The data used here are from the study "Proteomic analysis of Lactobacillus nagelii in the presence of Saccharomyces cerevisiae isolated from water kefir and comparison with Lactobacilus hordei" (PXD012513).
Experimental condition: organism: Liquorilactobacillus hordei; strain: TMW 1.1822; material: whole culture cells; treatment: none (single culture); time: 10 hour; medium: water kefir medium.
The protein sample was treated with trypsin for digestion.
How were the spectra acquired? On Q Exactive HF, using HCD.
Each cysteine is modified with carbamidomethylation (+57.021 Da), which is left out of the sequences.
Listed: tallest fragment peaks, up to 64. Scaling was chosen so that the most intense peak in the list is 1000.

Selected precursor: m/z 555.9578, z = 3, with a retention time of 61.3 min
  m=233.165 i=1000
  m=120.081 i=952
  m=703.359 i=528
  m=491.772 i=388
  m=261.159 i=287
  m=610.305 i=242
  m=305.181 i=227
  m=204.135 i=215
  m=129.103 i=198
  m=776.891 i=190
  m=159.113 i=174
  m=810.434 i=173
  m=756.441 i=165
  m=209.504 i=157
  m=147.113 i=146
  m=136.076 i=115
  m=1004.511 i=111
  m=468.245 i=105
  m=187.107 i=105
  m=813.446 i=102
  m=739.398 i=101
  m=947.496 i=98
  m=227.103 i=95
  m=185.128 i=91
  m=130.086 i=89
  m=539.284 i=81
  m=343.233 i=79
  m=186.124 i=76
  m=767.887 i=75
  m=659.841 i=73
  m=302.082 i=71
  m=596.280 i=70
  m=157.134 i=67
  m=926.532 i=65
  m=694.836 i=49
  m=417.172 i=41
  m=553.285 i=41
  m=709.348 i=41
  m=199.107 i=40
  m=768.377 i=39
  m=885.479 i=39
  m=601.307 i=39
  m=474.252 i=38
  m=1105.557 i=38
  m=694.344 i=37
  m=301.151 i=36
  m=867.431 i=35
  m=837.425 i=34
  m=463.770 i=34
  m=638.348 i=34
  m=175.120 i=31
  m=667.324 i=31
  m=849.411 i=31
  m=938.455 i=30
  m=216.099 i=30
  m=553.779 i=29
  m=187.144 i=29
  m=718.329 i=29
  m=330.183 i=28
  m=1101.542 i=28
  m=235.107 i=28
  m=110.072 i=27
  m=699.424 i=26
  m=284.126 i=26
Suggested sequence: LFSVNTGHATVAYTGK - confident
Modified residues: none | Formula: C75H116N20O23 | Calculated monoisotopic mass: 1664.8522 Da | Matched intensity: 73% | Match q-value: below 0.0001 | Observed mass: 1664.852 Da | Order taken from the database: none
Peak identities: 147.113 is y_1, 204.135 is y_2, 305.181 is y_3, 468.245 is y_4, 539.284 is y_5, 638.348 is y_6, 739.398 is y_7, 810.434 is y_8, 947.496 is y_9, 474.252 is y_9^2, 1004.511 is y_10, 1105.557 is y_11, 553.285 is y_11^2, 610.305 is y_12^2, 659.841 is y_13^2, 703.359 is y_14^2, 776.891 is y_15^2, 261.159 is b_2, 129.103 is y_1-18, 130.086 is y_1-17, 186.124 is y_2-18, 187.107 is y_2-17, 601.307 is y_12-18^2, 694.344 is y_14-18^2, 694.836 is y_14-17^2, 767.887 is y_15-18^2, 768.377 is y_15-17^2, 330.183 is b_3-18, 233.165 is a_2, 216.099 is int(NT), 235.107 is int(FS), 301.151 is int(SVN), 110.072 is immonium H, 120.081 is immonium F, 136.076 is immonium Y